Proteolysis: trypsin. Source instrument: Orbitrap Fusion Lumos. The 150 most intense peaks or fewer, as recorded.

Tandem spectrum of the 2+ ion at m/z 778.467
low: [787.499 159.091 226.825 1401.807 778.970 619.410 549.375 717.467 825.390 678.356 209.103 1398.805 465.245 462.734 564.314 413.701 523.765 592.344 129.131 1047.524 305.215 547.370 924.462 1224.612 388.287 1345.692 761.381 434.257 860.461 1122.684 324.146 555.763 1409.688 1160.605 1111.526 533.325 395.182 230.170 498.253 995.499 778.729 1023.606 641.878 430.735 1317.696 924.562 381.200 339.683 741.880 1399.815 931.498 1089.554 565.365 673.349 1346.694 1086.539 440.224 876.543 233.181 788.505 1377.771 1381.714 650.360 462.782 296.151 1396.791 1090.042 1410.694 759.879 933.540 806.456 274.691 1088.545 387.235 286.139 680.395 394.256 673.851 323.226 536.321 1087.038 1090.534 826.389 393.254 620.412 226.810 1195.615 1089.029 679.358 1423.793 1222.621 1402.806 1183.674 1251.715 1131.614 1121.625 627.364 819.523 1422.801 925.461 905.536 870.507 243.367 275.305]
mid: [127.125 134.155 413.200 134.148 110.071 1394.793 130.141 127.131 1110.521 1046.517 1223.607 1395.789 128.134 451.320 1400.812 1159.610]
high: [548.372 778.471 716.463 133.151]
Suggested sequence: [+304.2071]-EVFGPVLHVVR (90%)
PTMs: a TMTpro tag on the N-terminus
Elemental formula: C67[13C]7H119N17[15N]2O17
Bonds covered: 7 of 10
Stretches of unproven order: P5-V6, L7-H8, V10-R11
Fragment matches: [(819.523, "y(7)"), (876.543, "y(8)"), (1023.606, "y(9)"), (1122.684, "y(10)"), (434.257, "b(1)"), (533.325, "b(2)"), (680.395, "b(3)"), (933.540, "b(6)"), (1183.674, "b(8)"), (592.344, "b(8)++"), (641.878, "b(9)++"), (778.471, "precursor++"), (110.071, "imm. H"), (305.215, "whole tag"), (127.125, "reporter"), (127.131, "reporter"), (128.134, "reporter"), (129.131, "reporter"), (130.141, "reporter"), (133.151, "reporter"), (134.148, "reporter"), (134.155, "reporter"), (778.970, "precursor++ iso1")]
Apparently also in the isolation window: [+304.2071]-C[+57.0215]VNM[+15.9949]VADLWHAPAPK[+304.2071] [z=3] - y(1) 451.320, y(2) 548.372, b(2) 564.314, y(3) 619.410, b(3) 678.356, y(4) 716.463, y(5) 787.499, b(4) 825.390, b(5) 924.462, y(6) 924.562, b(6) 995.499, b(7) 1110.521, b(8) 1223.607, b(9) 1409.688